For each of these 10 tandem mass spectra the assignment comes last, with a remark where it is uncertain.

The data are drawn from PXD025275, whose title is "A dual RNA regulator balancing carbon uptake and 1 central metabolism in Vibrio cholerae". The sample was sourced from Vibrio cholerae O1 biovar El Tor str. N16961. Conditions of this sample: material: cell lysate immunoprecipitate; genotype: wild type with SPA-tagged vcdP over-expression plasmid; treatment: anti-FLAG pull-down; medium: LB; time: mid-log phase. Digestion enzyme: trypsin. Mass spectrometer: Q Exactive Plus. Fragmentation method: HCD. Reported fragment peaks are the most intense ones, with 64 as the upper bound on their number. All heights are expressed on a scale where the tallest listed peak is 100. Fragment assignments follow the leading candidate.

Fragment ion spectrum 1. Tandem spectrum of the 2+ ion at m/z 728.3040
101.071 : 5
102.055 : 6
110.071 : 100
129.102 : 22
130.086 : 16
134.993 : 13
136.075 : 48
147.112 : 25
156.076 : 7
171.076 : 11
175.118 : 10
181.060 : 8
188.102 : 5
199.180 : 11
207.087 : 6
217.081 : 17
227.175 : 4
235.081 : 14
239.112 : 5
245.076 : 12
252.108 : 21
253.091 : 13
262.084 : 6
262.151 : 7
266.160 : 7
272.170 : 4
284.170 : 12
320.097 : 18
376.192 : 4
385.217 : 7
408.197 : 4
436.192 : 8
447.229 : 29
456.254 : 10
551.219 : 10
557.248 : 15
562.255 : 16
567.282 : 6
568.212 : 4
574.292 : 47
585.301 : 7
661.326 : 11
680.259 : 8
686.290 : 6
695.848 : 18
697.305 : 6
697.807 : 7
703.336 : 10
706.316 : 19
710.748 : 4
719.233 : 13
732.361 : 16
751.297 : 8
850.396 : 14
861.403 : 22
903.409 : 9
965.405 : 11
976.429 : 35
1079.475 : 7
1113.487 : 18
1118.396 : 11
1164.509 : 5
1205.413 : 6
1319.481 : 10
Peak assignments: 175.118 y(1), 574.292 y(5), 703.336 y(6), 850.396 y(7), 1079.475 y(9), 262.084 b(2), 102.055 E immonium
Call: M[Oxidation]NNNDFEPSNTR as its M+1 isotope [very likely]
Share of listed intensity explained: 11%
Protein: Poly(A) polymerase I (pcnB, Q9KUC8)
Organism: Vibrio cholerae
Residues the ladder does not order: M1-N2, N4-D5, P8-T11

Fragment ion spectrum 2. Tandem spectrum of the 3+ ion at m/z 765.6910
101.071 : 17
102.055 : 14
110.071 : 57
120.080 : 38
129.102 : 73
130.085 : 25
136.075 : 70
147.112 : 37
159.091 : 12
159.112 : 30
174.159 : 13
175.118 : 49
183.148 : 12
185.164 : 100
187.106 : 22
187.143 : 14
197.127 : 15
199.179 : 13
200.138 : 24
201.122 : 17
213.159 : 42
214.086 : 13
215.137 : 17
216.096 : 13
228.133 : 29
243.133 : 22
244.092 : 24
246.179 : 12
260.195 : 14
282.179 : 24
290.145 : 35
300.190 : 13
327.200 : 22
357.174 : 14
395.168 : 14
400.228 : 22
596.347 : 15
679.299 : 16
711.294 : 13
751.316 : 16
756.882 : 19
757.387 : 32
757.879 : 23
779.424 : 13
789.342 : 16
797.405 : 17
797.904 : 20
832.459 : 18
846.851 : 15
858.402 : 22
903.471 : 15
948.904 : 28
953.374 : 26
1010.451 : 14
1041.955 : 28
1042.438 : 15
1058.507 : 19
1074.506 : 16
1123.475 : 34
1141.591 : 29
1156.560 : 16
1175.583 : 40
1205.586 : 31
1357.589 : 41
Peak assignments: 175.118 y(1), 290.145 y(2), 751.316 y(7), 953.374 y(9), 1123.475 y(11), 1357.589 y(13), 679.299 y(13)^2, 789.342 y(15)^2, 846.851 y(16)^2, 948.904 y(18)^2, 1041.955 y(20)^2, 213.159 b(2), 300.190 b(3), 282.179 b(3)-18, 757.387 b(8)-18, 185.164 a(2), 159.112 int. VS-28, 187.106 int. VS, 201.122 int. IS, 110.071 H immonium, 120.080 F immonium, 136.075 Y immonium
Call: IVSVGFN[Deamidated]GYPHGISDSASTDDR [near certain]
Share of listed intensity explained: 47%
Protein: Deoxycytidylate deaminase, putative (VC_A0840, Q9KLA6)
Organism: Vibrio cholerae
Residues the ladder does not order: I1-V2, G5-F6, G8-Y9, P10-H11, G12-I13, S14-D15, S16-D20

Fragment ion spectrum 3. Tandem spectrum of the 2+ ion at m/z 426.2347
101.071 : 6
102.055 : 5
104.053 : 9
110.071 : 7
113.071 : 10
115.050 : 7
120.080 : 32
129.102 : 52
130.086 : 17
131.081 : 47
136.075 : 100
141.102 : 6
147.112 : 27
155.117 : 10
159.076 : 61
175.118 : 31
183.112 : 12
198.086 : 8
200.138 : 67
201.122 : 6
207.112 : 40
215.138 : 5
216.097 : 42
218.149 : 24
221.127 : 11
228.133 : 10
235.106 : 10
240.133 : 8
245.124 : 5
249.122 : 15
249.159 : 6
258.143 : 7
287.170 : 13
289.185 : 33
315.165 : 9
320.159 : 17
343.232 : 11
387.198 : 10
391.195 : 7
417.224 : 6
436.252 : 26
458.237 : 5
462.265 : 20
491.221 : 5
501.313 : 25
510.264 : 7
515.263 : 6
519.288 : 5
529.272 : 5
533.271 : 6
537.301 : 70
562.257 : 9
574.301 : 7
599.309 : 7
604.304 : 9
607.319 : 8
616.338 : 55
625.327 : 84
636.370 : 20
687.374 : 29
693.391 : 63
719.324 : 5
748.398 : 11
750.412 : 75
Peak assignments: 147.112 y(1), 218.149 y(2), 289.185 y(3), 436.252 y(4), 537.301 y(5), 636.370 y(6), 693.391 y(7), 750.412 y(8), 159.076 b(2), 216.097 b(3), 315.165 b(4), 129.102 y(1)-18, 130.086 y(1)-17, 200.138 y(2)-18, 201.122 y(2)-17, 519.288 y(5)-18, 198.086 b(3)-18, 131.081 a(2), 287.170 a(4), 417.224 precursor-18^2, 115.050 int. GG, 221.127 int. TF-28, 240.133 int. GVT-18, 249.122 int. TF, 258.143 int. GVT, 320.159 int. TFA, 391.195 int. TFAA, 120.080 F immonium
Call: TGGVTFAAK [near certain]
Share of listed intensity explained: 57%
Protein: Large ribosomal subunit protein uL4 (rplD, Q9KNY5)
Organism: Vibrio cholerae
Residues the ladder does not order: none

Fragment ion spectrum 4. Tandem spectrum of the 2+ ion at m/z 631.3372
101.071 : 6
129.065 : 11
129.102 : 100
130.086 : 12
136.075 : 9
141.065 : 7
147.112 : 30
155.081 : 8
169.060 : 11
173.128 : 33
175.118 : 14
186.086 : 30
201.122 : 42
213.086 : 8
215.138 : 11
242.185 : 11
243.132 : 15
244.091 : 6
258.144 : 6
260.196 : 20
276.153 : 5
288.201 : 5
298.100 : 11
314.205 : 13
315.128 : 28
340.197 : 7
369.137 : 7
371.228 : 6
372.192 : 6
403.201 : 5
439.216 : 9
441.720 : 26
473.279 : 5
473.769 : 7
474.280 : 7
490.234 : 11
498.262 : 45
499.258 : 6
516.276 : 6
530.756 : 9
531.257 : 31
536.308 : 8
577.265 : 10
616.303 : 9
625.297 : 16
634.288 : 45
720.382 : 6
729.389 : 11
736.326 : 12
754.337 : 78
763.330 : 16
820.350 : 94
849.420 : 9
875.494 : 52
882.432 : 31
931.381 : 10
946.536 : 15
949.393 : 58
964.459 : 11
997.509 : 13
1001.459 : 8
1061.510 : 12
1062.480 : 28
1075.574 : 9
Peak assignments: 147.112 y(1), 260.196 y(2), 536.308 y(4), 875.494 y(7), 946.536 y(8), 473.769 y(8)^2, 1075.574 y(9), 186.086 b(2), 315.128 b(3), 1001.459 b(9), 129.102 y(1)-18, 130.086 y(1)-17, 242.185 y(2)-18, 371.228 y(3)-18, 169.060 b(2)-17, 298.100 b(3)-17, 369.137 b(4)-17, 340.197 int. PNK, 616.303 int. PNKFE, 729.389 int. PNKFEL
Call: ANEAPNKFELK as its M+1 isotope [near certain]
Share of listed intensity explained: 33%
Protein: Multidrug resistance protein, putative (VC_0164, Q9KVI2)
Organism: Vibrio cholerae
Residues the ladder does not order: A1-N2, P5-K7, F8-E9

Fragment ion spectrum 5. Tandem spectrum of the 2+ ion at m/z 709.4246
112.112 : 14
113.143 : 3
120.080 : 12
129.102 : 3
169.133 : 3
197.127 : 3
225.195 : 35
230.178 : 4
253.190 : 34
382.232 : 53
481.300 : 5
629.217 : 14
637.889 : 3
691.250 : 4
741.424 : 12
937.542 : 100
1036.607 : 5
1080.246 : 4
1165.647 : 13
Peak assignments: 741.424 y(7), 937.542 y(9), 1036.607 y(10), 1165.647 y(11), 253.190 b(2), 382.232 b(3), 481.300 b(4), 112.112 a(1), 225.195 a(2), 169.133 int. VP-28, 197.127 int. VP
Call: [Delta:H(2)C(2)]-ILEVPVGPELLGR [long shot]

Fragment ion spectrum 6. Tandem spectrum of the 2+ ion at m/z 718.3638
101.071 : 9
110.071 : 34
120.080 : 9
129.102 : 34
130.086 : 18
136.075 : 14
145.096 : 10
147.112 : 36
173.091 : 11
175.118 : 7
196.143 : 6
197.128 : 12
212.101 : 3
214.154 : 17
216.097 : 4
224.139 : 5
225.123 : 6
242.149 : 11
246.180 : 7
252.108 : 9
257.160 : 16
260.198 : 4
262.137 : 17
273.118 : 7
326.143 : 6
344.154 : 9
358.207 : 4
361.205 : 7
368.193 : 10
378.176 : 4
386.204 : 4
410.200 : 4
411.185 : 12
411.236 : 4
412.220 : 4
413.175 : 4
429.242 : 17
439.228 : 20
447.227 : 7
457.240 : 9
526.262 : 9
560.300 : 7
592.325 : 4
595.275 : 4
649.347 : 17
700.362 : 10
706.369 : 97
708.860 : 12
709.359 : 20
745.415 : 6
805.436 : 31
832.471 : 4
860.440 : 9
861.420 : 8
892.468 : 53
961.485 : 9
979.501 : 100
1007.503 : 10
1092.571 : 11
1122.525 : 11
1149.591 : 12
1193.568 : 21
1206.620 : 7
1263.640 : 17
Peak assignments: 147.112 y(1), 262.137 y(2), 361.205 y(3), 745.415 y(6), 860.440 y(7), 1007.503 y(8), 1122.525 y(9), 1193.568 y(10), 242.149 b(2), 129.102 y(1)-18, 130.086 y(1)-17, 224.139 b(2)-18, 225.123 b(2)-17, 410.200 b(4)-18, 411.185 b(4)-17, 101.071 a(1), 214.154 a(2), 708.860 precursor-18^2, 120.080 F immonium, 709.359 precursor-18^2 iso1
Call: QLADFDQQKVDK as its M+1 isotope [near certain]
Share of listed intensity explained: 30%
Protein: Transcriptional regulatory protein (VC_1604, Q9KRN2)
Organism: Vibrio cholerae
Residues the ladder does not order: Q1-L2, Q7-K9

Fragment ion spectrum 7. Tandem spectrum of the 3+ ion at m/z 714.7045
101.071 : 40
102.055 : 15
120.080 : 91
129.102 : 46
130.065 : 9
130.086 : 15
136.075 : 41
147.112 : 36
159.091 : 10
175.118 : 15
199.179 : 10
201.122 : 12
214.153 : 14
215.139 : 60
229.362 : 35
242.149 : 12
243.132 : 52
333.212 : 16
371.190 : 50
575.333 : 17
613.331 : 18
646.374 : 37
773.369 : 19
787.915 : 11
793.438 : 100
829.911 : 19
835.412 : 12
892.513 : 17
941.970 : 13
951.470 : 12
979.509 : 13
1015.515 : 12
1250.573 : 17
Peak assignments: 147.112 y(1), 333.212 y(3), 575.333 y(5), 646.374 y(6), 793.438 y(7), 892.513 y(8), 773.369 y(15)^2, 829.911 y(16)^2, 243.132 b(2), 371.190 b(3), 1250.573 b(12), 129.102 y(1)-18, 130.086 y(1)-17, 941.970 y(18)-17^2, 215.139 a(2), 214.153 int. QI-28, 242.149 int. QI, 101.071 Q immonium, 102.055 E immonium, 120.080 F immonium
Call: LEQIIGSEEASAVFALESVK with a sodium ion in place of a proton (+21.982 Da); the site is not settled [very likely]
Protein: Protease, insulinase family/protease, insulinase family (VC_0554, Q9KUG7)
Organism: Vibrio cholerae

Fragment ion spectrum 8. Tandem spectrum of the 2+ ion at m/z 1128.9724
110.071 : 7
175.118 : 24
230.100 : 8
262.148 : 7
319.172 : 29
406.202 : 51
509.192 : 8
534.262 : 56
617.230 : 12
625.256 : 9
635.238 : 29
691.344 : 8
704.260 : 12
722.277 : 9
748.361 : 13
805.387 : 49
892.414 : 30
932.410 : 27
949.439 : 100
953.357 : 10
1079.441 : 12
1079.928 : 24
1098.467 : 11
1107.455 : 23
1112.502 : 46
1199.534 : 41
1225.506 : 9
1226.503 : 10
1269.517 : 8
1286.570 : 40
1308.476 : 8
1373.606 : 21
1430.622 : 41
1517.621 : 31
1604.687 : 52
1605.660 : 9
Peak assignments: 175.118 y(1), 262.148 y(2), 319.172 y(3), 406.202 y(4), 534.262 y(5), 691.344 y(6), 748.361 y(7), 805.387 y(8), 892.414 y(9), 949.439 y(10), 1112.502 y(11), 1199.534 y(12), 1286.570 y(13), 1373.606 y(14), 1430.622 y(15), 1604.687 y(17), 1308.476 b(15), 932.410 y(10)-17, 1269.517 y(13)-17, 635.238 b(8)-18, 722.277 b(9)-18, 953.357 b(12)-18
Call: GSSSGGGYSSGSSSYGSGGR[Deamidated]QSGSR [very likely]
Share of listed intensity explained: 79%
Protein: Keratin, type II cytoskeletal 2 epidermal (KRT2, P35908)
Organism: Homo sapiens
Residues the ladder does not order: G1-Y8

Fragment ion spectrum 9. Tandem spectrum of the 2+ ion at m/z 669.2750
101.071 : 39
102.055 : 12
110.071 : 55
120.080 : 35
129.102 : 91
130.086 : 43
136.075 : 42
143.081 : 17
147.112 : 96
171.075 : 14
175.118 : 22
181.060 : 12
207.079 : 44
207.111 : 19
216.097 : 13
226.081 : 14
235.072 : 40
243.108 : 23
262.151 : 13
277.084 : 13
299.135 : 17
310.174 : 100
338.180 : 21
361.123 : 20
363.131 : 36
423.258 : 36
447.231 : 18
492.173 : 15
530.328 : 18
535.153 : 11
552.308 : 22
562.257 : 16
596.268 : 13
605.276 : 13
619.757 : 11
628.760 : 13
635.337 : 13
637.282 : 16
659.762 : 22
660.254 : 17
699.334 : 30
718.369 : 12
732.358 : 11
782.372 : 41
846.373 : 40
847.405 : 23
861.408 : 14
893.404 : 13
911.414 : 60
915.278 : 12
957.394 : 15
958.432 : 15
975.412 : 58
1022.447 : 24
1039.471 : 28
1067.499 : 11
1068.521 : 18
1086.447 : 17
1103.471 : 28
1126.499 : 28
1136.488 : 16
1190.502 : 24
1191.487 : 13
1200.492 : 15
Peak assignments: 147.112 y(1), 310.174 y(2), 423.258 y(3), 846.373 y(6), 975.412 y(7), 1103.471 y(8), 1190.502 y(9), 235.072 b(2), 363.131 b(3), 492.173 b(4), 915.278 b(7), 129.102 y(1)-18, 130.086 y(1)-17, 957.394 y(7)-18, 1086.447 y(8)-17, 171.075 b(2)-64, 299.135 b(3)-64, 207.079 a(2), 101.071 Q immonium, 102.055 E immonium, 136.075 Y immonium
Call: M[Oxidation]SQEMM[Dioxidation]ELYK [likely] or M[Oxidation]SQEM[Dioxidation]MELYK [long shot]
Positional isomers that this scan does not fully resolve.
Protein: Membrane protein insertase YidC (yidC, Q9KVY4)
Organism: Vibrio cholerae

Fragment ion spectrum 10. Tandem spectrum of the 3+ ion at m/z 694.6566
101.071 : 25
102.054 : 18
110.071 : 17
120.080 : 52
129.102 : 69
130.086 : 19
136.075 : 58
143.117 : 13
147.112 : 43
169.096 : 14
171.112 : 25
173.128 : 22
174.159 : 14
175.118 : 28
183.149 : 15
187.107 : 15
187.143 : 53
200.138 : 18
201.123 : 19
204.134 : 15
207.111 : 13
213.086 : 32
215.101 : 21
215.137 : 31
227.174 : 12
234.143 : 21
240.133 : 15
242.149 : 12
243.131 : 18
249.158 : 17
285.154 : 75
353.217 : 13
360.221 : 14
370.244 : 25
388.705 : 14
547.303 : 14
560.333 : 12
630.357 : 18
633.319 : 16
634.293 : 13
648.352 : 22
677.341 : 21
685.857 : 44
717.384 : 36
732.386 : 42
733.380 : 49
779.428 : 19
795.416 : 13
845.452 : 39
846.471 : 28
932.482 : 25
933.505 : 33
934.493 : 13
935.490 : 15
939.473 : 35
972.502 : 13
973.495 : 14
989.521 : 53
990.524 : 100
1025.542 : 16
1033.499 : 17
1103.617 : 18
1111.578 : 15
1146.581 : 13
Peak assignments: 147.112 y(1), 234.143 y(2), 547.303 y(5), 648.352 y(6), 795.416 y(7), 939.473 y(9), 215.101 b(2), 129.102 y(1)-18, 130.086 y(1)-17, 187.107 a(2), 102.054 E immonium, 120.080 F immonium
Call: VDEDAESAPDLGSFTAIESK as its M+1 isotope [very likely]
Share of listed intensity explained: 21%
Protein: Aminobenzoyl-glutamate transport protein (VC_0863, Q9KTN8)
Organism: Vibrio cholerae
Residues the ladder does not order: V1-D2, E3-L11, G12-S13, A16-E18